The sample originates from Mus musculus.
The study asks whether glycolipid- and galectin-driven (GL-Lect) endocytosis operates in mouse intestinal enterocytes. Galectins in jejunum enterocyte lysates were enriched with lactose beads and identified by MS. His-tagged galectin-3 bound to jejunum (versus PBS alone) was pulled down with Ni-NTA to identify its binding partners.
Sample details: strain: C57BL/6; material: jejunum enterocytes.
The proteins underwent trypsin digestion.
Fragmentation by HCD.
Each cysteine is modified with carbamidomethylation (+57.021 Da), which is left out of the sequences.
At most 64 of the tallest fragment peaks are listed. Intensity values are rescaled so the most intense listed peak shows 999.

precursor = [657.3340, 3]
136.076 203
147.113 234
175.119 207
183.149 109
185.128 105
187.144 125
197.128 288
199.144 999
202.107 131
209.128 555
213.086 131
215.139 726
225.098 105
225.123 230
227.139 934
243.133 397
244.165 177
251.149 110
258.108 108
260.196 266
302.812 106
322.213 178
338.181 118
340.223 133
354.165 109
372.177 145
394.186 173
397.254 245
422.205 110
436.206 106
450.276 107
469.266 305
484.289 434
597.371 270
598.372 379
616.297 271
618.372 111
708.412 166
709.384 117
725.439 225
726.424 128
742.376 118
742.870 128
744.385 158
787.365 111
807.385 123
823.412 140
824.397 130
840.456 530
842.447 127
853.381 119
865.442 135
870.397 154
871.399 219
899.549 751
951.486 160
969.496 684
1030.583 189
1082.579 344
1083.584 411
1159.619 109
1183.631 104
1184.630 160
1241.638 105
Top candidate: [Delta:H(2)C(2)]-ISIEM[Oxidation]NGTLEDQLSHLK (90%)
Modified residues: an acetaldehyde adduct on the N-terminus and oxidation on M5
Calculated monoisotopic mass: 1968.9826 Da
Intensity explained: 62%
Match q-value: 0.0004
Species: Mus musculus
Peaks accounted for: 147.113 = y1, 187.144 = internal TL-CO, 197.128 = internal TL-H2O, 199.144 = a2, 209.128 = b2-H2O, 215.139 = internal TL, 225.098 = internal SH, 225.123 = internal IE-H2O, 227.139 = b2, 243.133 = internal IE, 251.149 = internal HL, 260.196 = y2, 322.213 = b3-H2O, 338.181 = internal LSH, 340.223 = b3, 397.254 = y3, 469.266 = b4, 484.289 = y4, 597.371 = y5, 616.297 = b5, 787.365 = b7, 840.456 = y7, 870.397 = b8-H2O, 951.486 = y8-H2O, 969.496 = y8, 1082.579 = y9, 1083.584 = y9 iso1, 1183.631 = y10